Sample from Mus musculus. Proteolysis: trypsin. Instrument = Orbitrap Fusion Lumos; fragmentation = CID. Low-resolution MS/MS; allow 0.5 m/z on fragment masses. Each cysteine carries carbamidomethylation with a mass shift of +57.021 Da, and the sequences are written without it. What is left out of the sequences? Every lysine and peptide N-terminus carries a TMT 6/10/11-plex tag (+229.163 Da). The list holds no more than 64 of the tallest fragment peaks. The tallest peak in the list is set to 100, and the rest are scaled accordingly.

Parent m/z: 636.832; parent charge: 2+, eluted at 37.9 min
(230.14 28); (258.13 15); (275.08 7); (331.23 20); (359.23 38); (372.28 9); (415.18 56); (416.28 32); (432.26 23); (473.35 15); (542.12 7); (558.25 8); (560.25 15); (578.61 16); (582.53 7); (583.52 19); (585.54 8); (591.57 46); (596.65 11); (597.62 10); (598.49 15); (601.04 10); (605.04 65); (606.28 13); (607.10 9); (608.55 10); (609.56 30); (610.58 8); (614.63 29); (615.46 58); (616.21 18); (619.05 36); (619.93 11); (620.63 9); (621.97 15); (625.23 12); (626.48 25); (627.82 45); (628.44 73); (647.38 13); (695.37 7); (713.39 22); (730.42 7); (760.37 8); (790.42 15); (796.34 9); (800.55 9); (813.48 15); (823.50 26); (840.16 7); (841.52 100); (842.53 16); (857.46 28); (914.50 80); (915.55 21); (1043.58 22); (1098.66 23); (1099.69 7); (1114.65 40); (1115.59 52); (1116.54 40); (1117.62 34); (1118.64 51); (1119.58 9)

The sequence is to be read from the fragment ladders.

Charge 2+ and m/z 636.832 put the neutral mass of the precursor at 1271.649 Da.

With water plus a proton (19.018) as the starting point, the y ladder from the C-terminus reads:
y ion 432.26: +413.24 = an unassigned stretch
y ion 560.25: +127.99 = Q
y ion 647.38: +87.13 = S
y ion 760.37: +112.99 = L/I
y ion 857.46: +97.09 = P
y ion 914.50: +57.04 = G
Gap from the last y ion to MH+: 358.16 = E with the terminal +229.16

Stepping through the b ions from the N-terminus, beginning from a proton (1.007):
b1 359.23: +358.22 = E with the terminal +229.16
b ion 626.48: +267.25 = an unassigned stretch
b ion 713.39: +86.91 = S
b ion 841.52: +128.13 = Q
b ion 1098.66: +257.14 = perhaps A + W, or C(+57.02) + P, or E + Q, or R + T (order unknown)
MH+ minus water minus the last b ion: 155.99 = R

These steps get as far as EGPLSQ<257.14>R, leaving the gaps open. L stands for leucine or isoleucine, which have the same mass.

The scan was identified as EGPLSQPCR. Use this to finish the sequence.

257.14 Da is PC[Carbamidomethyl], whose residues add up to 257.083.
Peptide mass: 1271.650 Da (calculated).

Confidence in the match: confident, 99%
Fragment matches: 331.23 [a1]; 359.23 [b1]; 415.18 [y3-NH3]; 432.26 [y3]; 560.25 [y4]; 626.48 [b4]; 627.82 [parent-H2O 2+]; 647.38 [y5]; 695.37 [b5-H2O]; 713.39 [b5]; 760.37 [y6]; 813.48 [a6]; 823.50 [b6-H2O]; 841.52 [b6]; 842.53 [b6 13C]; 857.46 [y7]; 914.50 [y8]; 915.55 [y8 13C]; 1098.66 [b8]; 1099.69 [b8 13C]